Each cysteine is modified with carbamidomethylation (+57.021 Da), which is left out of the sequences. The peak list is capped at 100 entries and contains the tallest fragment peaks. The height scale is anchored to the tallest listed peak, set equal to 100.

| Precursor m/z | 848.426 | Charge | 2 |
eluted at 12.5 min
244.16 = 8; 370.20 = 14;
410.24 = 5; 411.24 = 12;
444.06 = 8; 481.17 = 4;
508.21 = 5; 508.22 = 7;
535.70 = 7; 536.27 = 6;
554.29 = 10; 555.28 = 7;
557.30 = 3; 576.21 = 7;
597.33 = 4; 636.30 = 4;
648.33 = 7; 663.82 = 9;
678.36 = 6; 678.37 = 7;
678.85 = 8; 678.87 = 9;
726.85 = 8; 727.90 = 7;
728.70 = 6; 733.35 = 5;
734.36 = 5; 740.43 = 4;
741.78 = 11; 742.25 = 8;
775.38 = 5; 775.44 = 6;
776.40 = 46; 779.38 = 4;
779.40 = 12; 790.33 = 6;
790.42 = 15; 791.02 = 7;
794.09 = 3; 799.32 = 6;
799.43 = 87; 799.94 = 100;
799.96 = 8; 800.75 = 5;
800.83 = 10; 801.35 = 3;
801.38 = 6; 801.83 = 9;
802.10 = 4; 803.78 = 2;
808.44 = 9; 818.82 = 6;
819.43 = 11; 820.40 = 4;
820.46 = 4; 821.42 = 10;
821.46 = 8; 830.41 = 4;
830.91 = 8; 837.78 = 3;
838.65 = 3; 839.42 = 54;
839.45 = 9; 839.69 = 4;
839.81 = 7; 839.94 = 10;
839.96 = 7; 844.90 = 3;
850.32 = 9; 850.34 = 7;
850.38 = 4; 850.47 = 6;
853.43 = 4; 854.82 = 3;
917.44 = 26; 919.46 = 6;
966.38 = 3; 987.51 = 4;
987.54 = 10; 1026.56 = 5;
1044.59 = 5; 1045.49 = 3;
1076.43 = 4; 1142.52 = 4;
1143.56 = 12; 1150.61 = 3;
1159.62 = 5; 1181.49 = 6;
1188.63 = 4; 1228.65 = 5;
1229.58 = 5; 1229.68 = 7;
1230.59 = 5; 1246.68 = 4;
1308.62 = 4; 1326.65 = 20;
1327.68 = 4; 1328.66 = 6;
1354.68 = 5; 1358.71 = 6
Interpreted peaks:
ion	m/z
precursor-H3PO4++ isotope	799.94
precursor-H3PO4++	799.43
precursor-H2O++	839.42
y14++	776.40
y8	917.44
y12	1326.65
b4	370.20
b8	779.40
b6	554.29
y12++	663.82
y2	244.16
b14++	726.85
y4	508.22
y11 isotope	1230.59
y4-H3PO4	410.24
b15++	775.38
y11	1229.58
y12-H3PO4	1228.65
y6	733.35
y10-H3PO4	1044.59
y7	820.40
b12	1188.63
y12-H2O	1308.62
y5	636.30
ID: GSPKPSPQPSPKPS[Phospho]PK
Confidence in the match: confident, 99%
Other contenders: n/a
Modifications: phosphorylation on S14; Monoisotopic mass: 1694.8393 Da; Explained intensity: 49%; Cleavages seen: 11 of 15; Protein: Leiomodin-1 (LMOD1, P29536); Protein positions: 507-522; Protein's organism: Homo sapiens; Residues the ladder does not order: G1-S2, P3-K4, P7-Q8, P13-S14

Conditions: Origin (species): Homo sapiens. Proteogenomic study of adenocarcinoma of the esophagogastric junction (AEG), profiling the proteome and phosphoproteome of tumor tissues and paired normal adjacent tissues from 103 untreated patients. Tumor versus normal differences and proteomic subtypes of tumors were examined. Digest: trypsin. Instrument = autoflex.